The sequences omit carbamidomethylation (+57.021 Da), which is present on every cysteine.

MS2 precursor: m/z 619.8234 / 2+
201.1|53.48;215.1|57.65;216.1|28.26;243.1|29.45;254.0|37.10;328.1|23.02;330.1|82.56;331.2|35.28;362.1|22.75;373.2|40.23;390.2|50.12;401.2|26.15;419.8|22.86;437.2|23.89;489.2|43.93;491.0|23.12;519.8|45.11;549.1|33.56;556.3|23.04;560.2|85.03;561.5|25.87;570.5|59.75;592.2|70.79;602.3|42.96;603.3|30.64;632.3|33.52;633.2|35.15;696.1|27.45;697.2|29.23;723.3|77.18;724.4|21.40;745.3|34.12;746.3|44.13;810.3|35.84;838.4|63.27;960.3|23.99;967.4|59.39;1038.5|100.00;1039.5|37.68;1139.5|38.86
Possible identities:
1. VTAEDYAVSKR | 99%
Modifications: none
Calculated monoisotopic mass: 1237.6303 Da
Matched intensity: 54%
Cleavages seen: 8 of 10
Protein match: Phosphoglucomutase (pgcA, P18159)
Residues: 493-503
Peak labels:
201.1|53.48 b2;215.1|57.65 ?;216.1|28.26 ?;243.1|29.45 ?;254.0|37.10 b3-H2O;328.1|23.02 ?;330.1|82.56 ?;331.2|35.28 ?;362.1|22.75 y6(2+);373.2|40.23 a4 or y3-NH3;390.2|50.12 y3;401.2|26.15 b4;419.8|22.86 y7(2+);437.2|23.89 ?;489.2|43.93 y4;491.0|23.12 ?;519.8|45.11 y9(2+);549.1|33.56 ?;556.3|23.04 ?;560.2|85.03 y5;561.5|25.87 y10-H2O(2+);570.5|59.75 y10(2+);592.2|70.79 ?;602.3|42.96 ?;603.3|30.64 ?;632.3|33.52 ?;633.2|35.15 ?;696.1|27.45 ?;697.2|29.23 ?;723.3|77.18 y6;724.4|21.40 y6 13C;745.3|34.12 ?;746.3|44.13 ?;810.3|35.84 ?;838.4|63.27 y7;960.3|23.99 ?;967.4|59.39 y8;1038.5|100.00 y9;1039.5|37.68 y9 13C;1139.5|38.86 y10

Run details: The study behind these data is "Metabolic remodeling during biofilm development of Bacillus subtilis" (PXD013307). Origin (species): Bacillus subtilis subsp. subtilis NCIB 3610 = ATCC 6051 = DSM 10. The sample: strain: NCIB 3610; material: pellicle biofilm cells; time: 32 h. The protease here was trypsin. Fragmented using HCD. Fragment tolerance: 0.5 m/z.